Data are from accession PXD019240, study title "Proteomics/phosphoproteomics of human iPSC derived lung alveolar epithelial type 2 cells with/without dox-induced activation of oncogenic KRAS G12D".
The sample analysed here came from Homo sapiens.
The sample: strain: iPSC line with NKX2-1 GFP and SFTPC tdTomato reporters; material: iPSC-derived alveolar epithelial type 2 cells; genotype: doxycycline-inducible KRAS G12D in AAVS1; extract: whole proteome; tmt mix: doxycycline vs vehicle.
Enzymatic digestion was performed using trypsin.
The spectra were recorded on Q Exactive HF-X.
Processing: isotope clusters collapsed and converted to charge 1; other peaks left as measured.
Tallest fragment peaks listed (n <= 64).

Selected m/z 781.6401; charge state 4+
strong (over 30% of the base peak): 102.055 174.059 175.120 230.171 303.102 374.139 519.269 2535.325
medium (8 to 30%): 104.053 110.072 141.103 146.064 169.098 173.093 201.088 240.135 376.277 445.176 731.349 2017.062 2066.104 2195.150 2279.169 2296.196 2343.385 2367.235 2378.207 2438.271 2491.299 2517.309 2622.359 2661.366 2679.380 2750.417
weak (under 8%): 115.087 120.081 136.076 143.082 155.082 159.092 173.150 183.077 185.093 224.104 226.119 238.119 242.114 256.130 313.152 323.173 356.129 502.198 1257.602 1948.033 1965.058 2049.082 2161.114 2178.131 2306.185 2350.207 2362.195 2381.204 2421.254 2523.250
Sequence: (ac)-MEAAGSPAATETGK(tmt)YIASTQRPDGTWR
Conf.: very strong, 99%
Molecular formula: C131[13C]4H212N37[15N]O45S
Calculated mass: 3122.5294 Da
Precursor mass error: +0.6 ppm
Bond coverage: 15 of 26
Species: Homo sapiens
Observed mass: 3122.531 Da
Fragment annotation:
imm(E) 102.055
imm(M) 104.053
internal-AA-CO 115.087
imm(Y) 136.076
internal-PA-CO 141.103
internal-AA 143.082
a1 146.064
internal-AT-H2O 155.082
imm(W) 159.092
internal-PA 169.098
internal-AT 173.093
b1 174.059
y1 175.120
internal-EA-H2O 183.077
internal-SP 185.093
internal-EA 201.088
internal-GSP-H2O 224.104
intact tag 230.171
internal-SPA-H2O 238.119
internal-PAA 240.135
internal-GSP 242.114
internal-SPA 256.130
b2 303.102
internal-AGSP 313.152
b3-H2O 356.129
b3 374.139
b4 445.176
b5 502.198
y4 519.269
y6 731.349
y11-NH3 1257.602
y15-NH3 1948.033
y15 1965.058
y16-NH3 2049.082
y16 2066.104
y17-NH3 2178.131
y17 2195.150
y18-NH3 2279.169
y18 2296.196
y19-NH3 2350.207
y19 2367.235
y20-NH3 2421.254
y20 2438.271
y21-H2O 2517.309
y21 2535.325
y22 2622.359
y23-H2O 2661.366
y23 2679.380
y24 2750.417